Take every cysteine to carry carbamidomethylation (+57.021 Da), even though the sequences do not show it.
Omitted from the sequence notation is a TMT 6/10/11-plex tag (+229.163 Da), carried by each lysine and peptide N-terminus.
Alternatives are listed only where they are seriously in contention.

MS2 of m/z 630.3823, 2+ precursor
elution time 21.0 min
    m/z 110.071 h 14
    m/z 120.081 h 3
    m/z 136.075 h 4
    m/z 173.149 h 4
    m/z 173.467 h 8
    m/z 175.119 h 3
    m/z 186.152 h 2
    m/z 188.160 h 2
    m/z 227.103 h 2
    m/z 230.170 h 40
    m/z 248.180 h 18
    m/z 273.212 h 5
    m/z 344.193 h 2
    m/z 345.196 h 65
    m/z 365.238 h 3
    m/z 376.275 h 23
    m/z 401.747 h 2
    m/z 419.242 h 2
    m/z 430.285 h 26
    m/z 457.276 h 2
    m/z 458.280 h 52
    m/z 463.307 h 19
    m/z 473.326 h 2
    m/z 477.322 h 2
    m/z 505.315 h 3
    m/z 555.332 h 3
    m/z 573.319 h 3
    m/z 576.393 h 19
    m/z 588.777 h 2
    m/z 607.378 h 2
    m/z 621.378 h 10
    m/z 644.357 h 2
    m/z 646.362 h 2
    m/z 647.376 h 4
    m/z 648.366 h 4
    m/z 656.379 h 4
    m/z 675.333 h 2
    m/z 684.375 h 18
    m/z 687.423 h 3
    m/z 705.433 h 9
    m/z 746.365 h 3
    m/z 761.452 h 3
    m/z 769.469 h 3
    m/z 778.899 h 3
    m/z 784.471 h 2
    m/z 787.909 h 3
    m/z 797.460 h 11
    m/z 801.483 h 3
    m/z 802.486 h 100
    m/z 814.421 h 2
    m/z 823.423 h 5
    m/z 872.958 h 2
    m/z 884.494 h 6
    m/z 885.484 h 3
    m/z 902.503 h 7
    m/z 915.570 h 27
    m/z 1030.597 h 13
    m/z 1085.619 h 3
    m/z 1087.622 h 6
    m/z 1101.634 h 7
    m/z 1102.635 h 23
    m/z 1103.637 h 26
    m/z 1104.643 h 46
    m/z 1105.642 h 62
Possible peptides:
1. DLPELSK: confident, 99%
Molecular formula: C51[13C]8H100N10[15N]2O17
Calculated mass: 1258.7538 Da
Backbone bonds with an ion: 6 of 6
Protein match: HPt domain-containing protein (CTHT_0013690, G0S1I2)
Position in protein: 96-102
Species: Chaetomium thermophilum
Measured neutral mass: 1258.750 Da
Residues whose order the peaks leave open: none
Explained peaks:
    m/z 110.071 h 14 assignment ?
    m/z 120.081 h 3 assignment ?
    m/z 136.075 h 4 assignment ?
    m/z 173.149 h 4 assignment ?
    m/z 173.467 h 8 assignment ?
    m/z 175.119 h 3 assignment ?
    m/z 186.152 h 2 assignment ?
    m/z 188.160 h 2 assignment ?
    m/z 227.103 h 2 assignment int(PE)
    m/z 230.170 h 40 assignment tag ion
    m/z 248.180 h 18 assignment ?
    m/z 273.212 h 5 assignment ?
    m/z 344.193 h 2 assignment ?
    m/z 345.196 h 65 assignment b_1
    m/z 365.238 h 3 assignment ?
    m/z 376.275 h 23 assignment y_1
    m/z 401.747 h 2 assignment y_5^2+
    m/z 419.242 h 2 assignment ?
    m/z 430.285 h 26 assignment a_2
    m/z 457.276 h 2 assignment ?
    m/z 458.280 h 52 assignment b_2
    m/z 463.307 h 19 assignment y_2
    m/z 473.326 h 2 assignment ?
    m/z 477.322 h 2 assignment ?
    m/z 505.315 h 3 assignment ?
    m/z 555.332 h 3 assignment b_3
    m/z 573.319 h 3 assignment ?
    m/z 576.393 h 19 assignment y_3
    m/z 588.777 h 2 assignment ?
    m/z 607.378 h 2 assignment ?
    m/z 621.378 h 10 assignment prec-H2O^2+
    m/z 644.357 h 2 assignment ?
    m/z 646.362 h 2 assignment ?
    m/z 647.376 h 4 assignment ?
    m/z 648.366 h 4 assignment ?
    m/z 656.379 h 4 assignment a_4
    m/z 675.333 h 2 assignment ?
    m/z 684.375 h 18 assignment b_4
    m/z 687.423 h 3 assignment y_4-H2O
    m/z 705.433 h 9 assignment y_4
    m/z 746.365 h 3 assignment ?
    m/z 761.452 h 3 assignment ?
    m/z 769.469 h 3 assignment a_5
    m/z 778.899 h 3 assignment ?
    m/z 784.471 h 2 assignment y_5-H2O
    m/z 787.909 h 3 assignment ?
    m/z 797.460 h 11 assignment b_5
    m/z 801.483 h 3 assignment ?
    m/z 802.486 h 100 assignment y_5
    m/z 814.421 h 2 assignment ?
    m/z 823.423 h 5 assignment ?
    m/z 872.958 h 2 assignment ?
    m/z 884.494 h 6 assignment b_6
    m/z 885.484 h 3 assignment ?
    m/z 902.503 h 7 assignment ?
    m/z 915.570 h 27 assignment y_6
    m/z 1030.597 h 13 assignment ?
    m/z 1085.619 h 3 assignment ?
    m/z 1087.622 h 6 assignment ?
    m/z 1101.634 h 7 assignment ?
    m/z 1102.635 h 23 assignment ?
    m/z 1103.637 h 26 assignment ?
    m/z 1104.643 h 46 assignment ?
    m/z 1105.642 h 62 assignment ?

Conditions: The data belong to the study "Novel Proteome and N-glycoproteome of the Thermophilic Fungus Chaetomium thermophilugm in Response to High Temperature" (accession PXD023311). Origin (species): Thermochaetoides thermophila. Sample conditions: strain: CGMCC 3.17990; material: mycelium; medium: CCM medium; time: 3 days growth; temperature: 30, 50 and 55 °C mixed in one TMT set; fraction: 16. The protease here was trypsin. Precursors were fragmented using HCD; instrument: Q Exactive Plus.